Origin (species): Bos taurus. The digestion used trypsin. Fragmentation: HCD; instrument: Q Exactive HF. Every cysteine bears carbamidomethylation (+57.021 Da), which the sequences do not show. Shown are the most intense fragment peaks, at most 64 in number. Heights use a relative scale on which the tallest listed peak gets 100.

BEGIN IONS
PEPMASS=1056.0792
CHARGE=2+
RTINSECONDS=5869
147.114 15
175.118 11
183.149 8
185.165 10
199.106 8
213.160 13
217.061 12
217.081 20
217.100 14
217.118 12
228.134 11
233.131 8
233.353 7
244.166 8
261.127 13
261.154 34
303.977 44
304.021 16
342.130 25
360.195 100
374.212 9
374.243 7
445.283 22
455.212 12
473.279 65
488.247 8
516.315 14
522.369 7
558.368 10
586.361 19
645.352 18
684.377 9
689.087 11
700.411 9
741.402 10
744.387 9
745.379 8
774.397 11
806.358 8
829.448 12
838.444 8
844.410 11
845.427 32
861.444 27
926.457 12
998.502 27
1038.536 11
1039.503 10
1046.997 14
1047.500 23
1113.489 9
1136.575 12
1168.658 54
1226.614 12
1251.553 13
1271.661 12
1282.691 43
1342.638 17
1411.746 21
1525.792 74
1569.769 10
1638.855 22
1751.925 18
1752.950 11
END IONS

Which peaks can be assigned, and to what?
y1 (147.114) | y2 (261.154) | y3 (374.243) | y4 (445.283) | y5 (516.315) | y6 (645.352) | y7 (774.397) | y8 (845.427) | y11 (1168.658) | y12 (1282.691) | y13 (1411.746) | y14 (1525.792) | y15 (1638.855) | y16 (1751.925) | b2 (213.160) | b3 (360.195) | b4 (473.279) | b5 (586.361) | b6 (700.411) | b7 (829.448) | b8-NH3 (926.457) | a2 (185.165) | a5 (558.368) | internal-IN (228.134) | internal-M(ox)L-CO (233.131) | internal-M(ox)L (261.127) | internal-M(ox)LI (374.212)

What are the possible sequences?
IVM(ox)LINENPLLAEEAALNK
Match confidence: confident

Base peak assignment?
The ion b3 gives the peak at m/z 360.195; it corresponds to the first 3 residues (IVM), charge 1+.

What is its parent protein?
Ankyrin repeat and MYND domain-containing protein 2 (ANKMY2, Q0VCS9), residues 178 to 196.

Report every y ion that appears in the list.
y1, y2, y3, y4, y5, y6, y7, y8, y11, y12, y13, y14, y15 and y16.

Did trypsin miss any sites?
It has none.